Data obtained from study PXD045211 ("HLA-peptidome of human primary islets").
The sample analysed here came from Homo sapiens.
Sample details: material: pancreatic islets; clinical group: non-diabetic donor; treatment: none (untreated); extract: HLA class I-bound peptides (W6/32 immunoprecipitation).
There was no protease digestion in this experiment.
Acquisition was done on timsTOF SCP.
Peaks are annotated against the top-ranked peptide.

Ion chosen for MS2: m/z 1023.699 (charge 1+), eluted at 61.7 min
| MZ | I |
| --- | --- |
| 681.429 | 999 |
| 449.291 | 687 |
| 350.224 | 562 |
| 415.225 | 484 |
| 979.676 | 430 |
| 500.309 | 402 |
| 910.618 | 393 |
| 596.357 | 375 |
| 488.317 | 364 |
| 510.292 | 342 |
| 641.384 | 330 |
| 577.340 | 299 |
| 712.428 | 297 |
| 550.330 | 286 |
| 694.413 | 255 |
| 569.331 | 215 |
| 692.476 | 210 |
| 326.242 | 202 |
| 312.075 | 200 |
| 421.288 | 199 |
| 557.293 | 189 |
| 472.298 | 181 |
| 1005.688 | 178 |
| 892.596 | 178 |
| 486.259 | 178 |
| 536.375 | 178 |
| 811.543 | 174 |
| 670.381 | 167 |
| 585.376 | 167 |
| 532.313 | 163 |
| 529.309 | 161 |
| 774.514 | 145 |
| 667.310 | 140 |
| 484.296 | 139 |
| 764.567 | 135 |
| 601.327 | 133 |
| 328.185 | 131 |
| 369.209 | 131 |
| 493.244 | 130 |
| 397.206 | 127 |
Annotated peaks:
  488.317 y4
  811.543 y7
  326.242 b3
  536.375 b5
  692.476 b6
  892.596 b8
  681.429 y6-NH3
  774.514 b7-NH3
  1005.688 parent-H2O
Ranked matches:
- VLLPLRVTL	65%
- IVIIPRTVI	20%